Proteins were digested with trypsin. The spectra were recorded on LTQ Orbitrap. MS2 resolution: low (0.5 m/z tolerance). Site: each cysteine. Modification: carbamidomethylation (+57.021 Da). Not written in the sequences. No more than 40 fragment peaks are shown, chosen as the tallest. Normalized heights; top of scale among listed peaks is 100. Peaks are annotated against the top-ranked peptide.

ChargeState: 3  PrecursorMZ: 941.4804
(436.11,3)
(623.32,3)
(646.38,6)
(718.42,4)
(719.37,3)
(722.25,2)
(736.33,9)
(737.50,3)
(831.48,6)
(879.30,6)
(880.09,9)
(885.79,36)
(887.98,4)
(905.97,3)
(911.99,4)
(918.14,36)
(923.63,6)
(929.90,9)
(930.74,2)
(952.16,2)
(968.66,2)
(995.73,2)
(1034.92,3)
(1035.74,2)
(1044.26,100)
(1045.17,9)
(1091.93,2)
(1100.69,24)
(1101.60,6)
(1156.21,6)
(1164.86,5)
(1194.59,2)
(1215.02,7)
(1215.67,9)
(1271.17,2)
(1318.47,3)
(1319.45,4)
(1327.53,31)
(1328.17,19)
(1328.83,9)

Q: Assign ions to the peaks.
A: 436.11: y4 | 623.32: b6 | 646.38: y6 | 718.42: b7-H2O | 736.33: b7 | 737.50: b7 isotope | 831.48: y9 | 885.79: y29+++ | 887.98: y20++ | 918.14: y30+++ | 923.63: y21++ | 952.16: y22++ | 968.66: y10 | 995.73: y23++ | 1044.26: y24++ | 1100.69: y25++ | 1164.86: y26++ | 1215.02: y27++ | 1271.17: b29++ | 1327.53: y29++

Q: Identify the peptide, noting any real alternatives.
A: APPQTQLPSGASSGTGSASATHGGAPLPGTR[Label:13C(6)] [firm]

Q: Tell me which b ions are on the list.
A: b6, b7 and b29.

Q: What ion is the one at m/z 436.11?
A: That peak, m/z 436.11, is y4: the last 4 residues (PGTR), charge 1+.